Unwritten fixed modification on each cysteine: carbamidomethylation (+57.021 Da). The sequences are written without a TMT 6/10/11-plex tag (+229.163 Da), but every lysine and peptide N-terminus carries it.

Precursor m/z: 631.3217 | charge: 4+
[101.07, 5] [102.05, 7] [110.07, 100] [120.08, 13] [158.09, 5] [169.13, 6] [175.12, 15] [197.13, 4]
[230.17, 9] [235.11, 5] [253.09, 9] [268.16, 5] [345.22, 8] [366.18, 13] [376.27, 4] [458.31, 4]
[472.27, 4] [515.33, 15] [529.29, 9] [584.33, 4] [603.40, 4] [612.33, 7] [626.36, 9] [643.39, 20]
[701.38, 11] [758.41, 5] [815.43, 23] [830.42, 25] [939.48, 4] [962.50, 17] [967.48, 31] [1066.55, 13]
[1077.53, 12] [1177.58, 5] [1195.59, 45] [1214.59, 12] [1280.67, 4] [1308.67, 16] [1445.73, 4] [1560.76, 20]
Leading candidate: ANGGTAEHVEIHDFGDQGLGLR (99%)
Modified residues: only the fixed ones
Monoisotopic mass: 2521.2513 Da
Cleavages seen: 17 of 21
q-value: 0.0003
Organism: Nematostella vectensis
Residues whose order the peaks leave open: A1-G3, T5-A6, G20-L21
Assignments: 101.07 -> Q immonium, 102.05 -> E immonium, 110.07 -> H immonium, 120.08 -> F immonium, 158.09 -> y1-NH3, 175.12 -> y1, 230.17 -> tag ion, 253.09 -> int HD, 345.22 -> y3, 366.18 -> int EHV, 458.31 -> y4, 472.27 -> b3, 515.33 -> y5, 529.29 -> b4, 612.33 -> b5-H2O, 626.36 -> y6-NH3, 643.39 -> y6, 701.38 -> b6, 758.41 -> y7, 815.43 -> y8, 830.42 -> b7, 939.48 -> a8, 962.50 -> y9, 967.48 -> b8, 1066.55 -> b9, 1077.53 -> y10, 1177.58 -> b10-H2O, 1195.59 -> b10, 1214.59 -> y11, 1280.67 -> a11, 1308.67 -> b11, 1445.73 -> b12, 1560.76 -> b13

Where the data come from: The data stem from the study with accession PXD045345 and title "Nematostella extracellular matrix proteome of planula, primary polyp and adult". Sample from Nematostella vectensis. Recorded for this sample: material: decellularized mesoglea (extracellular matrix). The proteins had been digested by trypsin. Measured on Q Exactive.